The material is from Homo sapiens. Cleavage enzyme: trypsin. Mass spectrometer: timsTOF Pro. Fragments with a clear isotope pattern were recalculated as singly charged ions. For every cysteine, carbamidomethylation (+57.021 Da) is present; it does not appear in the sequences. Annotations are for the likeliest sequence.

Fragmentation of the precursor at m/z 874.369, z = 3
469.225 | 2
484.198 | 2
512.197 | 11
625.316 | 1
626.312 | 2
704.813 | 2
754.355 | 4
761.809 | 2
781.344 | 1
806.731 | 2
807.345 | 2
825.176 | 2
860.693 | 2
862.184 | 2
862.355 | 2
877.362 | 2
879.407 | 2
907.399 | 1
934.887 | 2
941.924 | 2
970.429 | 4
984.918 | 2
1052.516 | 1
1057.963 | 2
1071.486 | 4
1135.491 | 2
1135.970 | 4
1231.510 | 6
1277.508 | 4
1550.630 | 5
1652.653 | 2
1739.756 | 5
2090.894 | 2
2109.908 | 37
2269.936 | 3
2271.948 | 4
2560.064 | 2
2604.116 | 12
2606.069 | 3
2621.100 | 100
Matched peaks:
ion	m/z
y(3)	469.225
y(5)	625.316
y(6)	754.355
y(8)	970.429
y(9)	1071.486
y(10)	1231.510
y(14)	1739.756
y(18)	2109.908
y(19)	2269.936
y(19)^2	1135.491
b(4)	512.197
b(11)	1277.508
b(13)	1550.630
precursor	2621.100
First choice: FGFCPMAAHEEICTTN[+0.9840]EGVMYR
Assignment confidence: 85%
Alternatives: something else (15%)
Intensity explained: 76%
Backbone bonds with an ion: 10 of 21
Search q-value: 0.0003
Taxon: Homo sapiens
Residues the ladder does not order: F1-F3, P5-A8, H9-E11, T15-N16, G18-V19, M20-R22